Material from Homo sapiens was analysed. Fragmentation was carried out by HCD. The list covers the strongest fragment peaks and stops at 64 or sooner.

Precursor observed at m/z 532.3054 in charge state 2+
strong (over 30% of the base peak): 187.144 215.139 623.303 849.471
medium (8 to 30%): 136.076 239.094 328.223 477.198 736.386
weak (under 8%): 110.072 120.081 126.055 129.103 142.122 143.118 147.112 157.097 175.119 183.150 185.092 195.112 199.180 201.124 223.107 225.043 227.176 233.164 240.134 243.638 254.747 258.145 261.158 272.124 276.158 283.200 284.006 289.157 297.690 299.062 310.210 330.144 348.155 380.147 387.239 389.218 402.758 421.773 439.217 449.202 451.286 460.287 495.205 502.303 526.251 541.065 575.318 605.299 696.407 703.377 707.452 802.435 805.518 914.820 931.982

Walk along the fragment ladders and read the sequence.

The precursor ion (m/z 532.3054, charge 2+) has a neutral mass of 1062.596 Da.

y series, C-terminal end first, starting from the mass of water plus a proton (19.018):
y1 147.112: +128.094 = K
y2 276.158: +129.046 = E
y3 439.217: +163.059 = Y
y4 526.251: +87.034 = S
y5 623.303: +97.052 = P
y6 736.386: +113.083 = L/I
y7 849.471: +113.085 = L/I
The gap from the last y ion to the whole peptide (MH+) is 214.13, which corresponds to a mass that would fit L/I + T

We read the b series from the N-terminus, starting from a proton (1.007):
b2 215.139: +214.132 = a mass that would fit L/I + T
b3 328.223: +113.084 = L/I

Combined: {214.132}LLPSYEK. These steps give only the mass of each gap. Read L as L or I.

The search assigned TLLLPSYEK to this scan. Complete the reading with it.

The gap of 214.132 is TL, calculated 214.132.
The whole peptide comes to 1062.596 Da, against 1062.596 measured.

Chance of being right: 99%
Labelled peaks:
mz,ion
129.103,y1-H2O
136.076,Imm-Y
147.112,y1
157.097,PS-CO internal
185.092,PS internal
187.144,a2
199.180,LL-CO internal
215.139,b2
227.176,LL internal
258.145,y2-H2O
276.158,y2
310.210,b3-H2O
328.223,b3
330.144,PSY-H2O internal
348.155,PSY internal
380.147,SYE internal
439.217,y3
477.198,PSYE internal
526.251,y4
605.299,y5-H2O
623.303,y5
736.386,y6
849.471,y7